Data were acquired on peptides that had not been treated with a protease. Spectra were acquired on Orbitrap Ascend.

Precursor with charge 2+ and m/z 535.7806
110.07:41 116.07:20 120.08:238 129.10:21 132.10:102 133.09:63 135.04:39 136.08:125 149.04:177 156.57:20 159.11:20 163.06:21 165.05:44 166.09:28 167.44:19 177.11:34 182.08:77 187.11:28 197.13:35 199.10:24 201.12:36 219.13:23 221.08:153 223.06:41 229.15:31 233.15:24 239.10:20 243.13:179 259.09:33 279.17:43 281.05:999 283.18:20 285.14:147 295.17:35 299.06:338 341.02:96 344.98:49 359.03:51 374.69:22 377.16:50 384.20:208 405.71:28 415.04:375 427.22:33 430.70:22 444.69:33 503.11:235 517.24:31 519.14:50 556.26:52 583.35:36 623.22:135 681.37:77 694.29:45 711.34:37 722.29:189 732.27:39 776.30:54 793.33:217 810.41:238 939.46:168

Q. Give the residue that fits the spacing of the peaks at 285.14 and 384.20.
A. Observed difference: 99.06. Matching residue: valine (V). Residue mass: 99.07.

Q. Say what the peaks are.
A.
120.08  Imm-F
810.41  b7
384.20  b3
243.13  y2-H2O
939.46  b8
285.14  b2
132.10  y1
681.37  b6
556.26  internal PSLEE
110.07  Imm-H
427.22  internal PSLE
405.71  b7++

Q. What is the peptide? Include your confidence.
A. FHVPSLEEL
Probability correct: 98%
Not ruled out: -